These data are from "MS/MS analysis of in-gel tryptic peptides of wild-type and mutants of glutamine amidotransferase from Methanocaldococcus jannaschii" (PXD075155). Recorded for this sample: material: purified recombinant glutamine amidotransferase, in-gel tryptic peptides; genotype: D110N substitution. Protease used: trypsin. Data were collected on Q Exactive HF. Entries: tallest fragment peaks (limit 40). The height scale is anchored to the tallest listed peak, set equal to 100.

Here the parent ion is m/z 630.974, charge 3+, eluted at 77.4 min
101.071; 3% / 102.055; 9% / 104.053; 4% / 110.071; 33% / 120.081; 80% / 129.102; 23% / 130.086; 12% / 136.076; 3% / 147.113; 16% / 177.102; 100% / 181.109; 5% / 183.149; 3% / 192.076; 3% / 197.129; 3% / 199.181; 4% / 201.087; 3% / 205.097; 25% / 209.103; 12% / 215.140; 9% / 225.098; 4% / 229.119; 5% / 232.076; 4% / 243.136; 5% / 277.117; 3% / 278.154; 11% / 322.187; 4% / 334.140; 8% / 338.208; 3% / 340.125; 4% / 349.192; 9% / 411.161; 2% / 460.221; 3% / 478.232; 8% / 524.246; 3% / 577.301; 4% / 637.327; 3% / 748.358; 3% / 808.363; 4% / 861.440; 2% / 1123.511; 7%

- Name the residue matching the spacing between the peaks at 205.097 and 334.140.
  Delta = 129.043; match: glutamate (E) (residue mass 129.043).

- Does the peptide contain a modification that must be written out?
  No reportable modification.

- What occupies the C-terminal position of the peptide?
  It is lysine (K).

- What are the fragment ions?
  m/z 147.113: y1
m/z 278.154: y2
m/z 349.192: y3
m/z 478.232: y4
m/z 577.301: y5
m/z 808.363: y7
m/z 1123.511: y10
m/z 205.097: b2
m/z 334.140: b3
m/z 129.102: y1-H2O
m/z 130.086: y1-NH3
m/z 460.221: y4-H2O
m/z 177.102: a2
m/z 181.109: internal AH-CO
m/z 201.087: internal EA
m/z 209.103: internal AH
m/z 215.140: internal EI-CO
m/z 225.098: internal HS
m/z 229.119: internal DI
m/z 232.076: internal CQ
m/z 243.136: internal EI
m/z 277.117: internal FE
m/z 322.187: internal LAH
m/z 340.125: internal HSD
m/z 411.161: internal AHSD
m/z 101.071: imm. Q
m/z 102.055: imm. E
m/z 104.053: imm. M
m/z 110.071: imm. H
m/z 120.081: imm. F

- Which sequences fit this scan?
  #1 GFEILAHSDICQVEAMK	almost certain